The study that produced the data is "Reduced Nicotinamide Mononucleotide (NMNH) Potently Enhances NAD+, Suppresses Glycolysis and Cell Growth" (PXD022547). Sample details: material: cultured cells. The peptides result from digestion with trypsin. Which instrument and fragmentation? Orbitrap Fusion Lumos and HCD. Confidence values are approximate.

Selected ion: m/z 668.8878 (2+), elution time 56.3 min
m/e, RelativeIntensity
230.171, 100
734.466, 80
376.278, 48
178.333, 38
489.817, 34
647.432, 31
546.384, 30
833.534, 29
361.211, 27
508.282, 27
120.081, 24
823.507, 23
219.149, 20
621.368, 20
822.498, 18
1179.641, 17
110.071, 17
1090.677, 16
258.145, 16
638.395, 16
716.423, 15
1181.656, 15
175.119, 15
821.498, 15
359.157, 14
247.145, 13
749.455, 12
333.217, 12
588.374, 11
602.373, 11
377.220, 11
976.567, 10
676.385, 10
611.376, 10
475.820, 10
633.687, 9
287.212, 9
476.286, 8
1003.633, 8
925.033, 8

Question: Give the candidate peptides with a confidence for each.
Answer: [TMT6plex]-MFLK[TMT6plex]PQD - probable, 95%

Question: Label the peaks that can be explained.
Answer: 230.171 whole tag; 489.817 b4++; 361.211 b1; 508.282 b2; 120.081 Imm-F; 621.368 b3; 716.423 y4; 359.157 y3; 333.217 a1; 602.373 b6++; 976.567 y6